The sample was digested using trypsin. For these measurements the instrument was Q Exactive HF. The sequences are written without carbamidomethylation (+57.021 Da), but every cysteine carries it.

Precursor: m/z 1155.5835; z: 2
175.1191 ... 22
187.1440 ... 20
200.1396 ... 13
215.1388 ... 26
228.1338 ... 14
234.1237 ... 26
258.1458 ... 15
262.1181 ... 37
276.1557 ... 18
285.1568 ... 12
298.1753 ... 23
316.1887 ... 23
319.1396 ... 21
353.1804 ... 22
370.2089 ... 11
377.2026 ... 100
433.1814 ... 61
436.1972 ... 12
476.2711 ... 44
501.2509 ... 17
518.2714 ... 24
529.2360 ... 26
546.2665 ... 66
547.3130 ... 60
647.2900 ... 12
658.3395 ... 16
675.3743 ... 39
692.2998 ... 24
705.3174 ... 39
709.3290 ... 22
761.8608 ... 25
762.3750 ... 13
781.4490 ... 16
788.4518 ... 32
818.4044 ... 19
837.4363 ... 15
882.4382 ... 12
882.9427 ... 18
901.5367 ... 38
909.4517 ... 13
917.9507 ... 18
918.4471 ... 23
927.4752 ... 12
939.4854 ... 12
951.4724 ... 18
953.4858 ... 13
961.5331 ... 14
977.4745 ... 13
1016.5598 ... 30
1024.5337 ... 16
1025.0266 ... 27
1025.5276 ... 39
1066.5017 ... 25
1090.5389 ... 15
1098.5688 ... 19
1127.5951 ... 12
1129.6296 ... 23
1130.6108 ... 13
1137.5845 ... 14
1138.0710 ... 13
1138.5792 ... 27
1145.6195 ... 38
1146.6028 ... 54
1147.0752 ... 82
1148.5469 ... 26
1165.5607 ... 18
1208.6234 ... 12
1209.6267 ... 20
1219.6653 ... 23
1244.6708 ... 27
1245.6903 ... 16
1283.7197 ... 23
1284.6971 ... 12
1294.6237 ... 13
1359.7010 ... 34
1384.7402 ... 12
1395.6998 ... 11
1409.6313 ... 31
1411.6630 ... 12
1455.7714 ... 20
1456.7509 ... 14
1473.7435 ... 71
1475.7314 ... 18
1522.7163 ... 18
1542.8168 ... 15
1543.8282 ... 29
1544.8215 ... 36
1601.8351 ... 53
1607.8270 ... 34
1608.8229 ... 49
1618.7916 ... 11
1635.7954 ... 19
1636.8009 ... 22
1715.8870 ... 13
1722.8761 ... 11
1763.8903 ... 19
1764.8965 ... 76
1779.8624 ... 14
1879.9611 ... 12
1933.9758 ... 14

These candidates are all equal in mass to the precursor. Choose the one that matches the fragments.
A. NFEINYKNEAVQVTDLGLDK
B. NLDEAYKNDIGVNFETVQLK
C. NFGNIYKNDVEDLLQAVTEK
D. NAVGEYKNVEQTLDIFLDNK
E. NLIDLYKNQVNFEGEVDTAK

Choice C (NFGNIYKNDVEDLLQAVTEK). The b and y ions that match come to 4 for A, 2 for B, 34 for C, 4 for D and 2 for E.

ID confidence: almost certain, 99%
Annotation: int NI-CO (200.14), int NI (228.13), a2+ (234.12), y2-H2O+ (258.15), b2+ (262.12), y2+ (276.16), int GNI (285.16), b3+ (319.14), y3+ (377.20), b4+ (433.18), y4+ (476.27), a5+ (518.27), b5-NH3+ (529.24), b5+ (546.27), y5+ (547.31), y6-NH3+ (658.34), y6+ (675.37), b6-NH3+ (692.30), b12++ (705.32), b6+ (709.33), b13++ (761.86), y7+ (788.45), b14++ (818.40), b15++ (882.44), y15++ (882.94), y8+ (901.54), b16++ (917.95), b16++ isotope (918.45), y16++ (939.49), b8+ (951.47), y9+ (1016.56), y18++ (1025.03), y18++ isotope (1025.53), b9+ (1066.50), y19++ (1098.57), y10-H2O+ (1127.60), prec-NH3++ (1147.08), b10-NH3+ (1148.55), b10+ (1165.56), y11+ (1244.67), y12+ (1359.70), b12+ (1409.63), y13+ (1473.74), b13+ (1522.72), y14+ (1601.84), b14-NH3+ (1618.79), b14+ (1635.80), b14+ isotope (1636.80), y15+ (1764.90), b17+ (1933.98)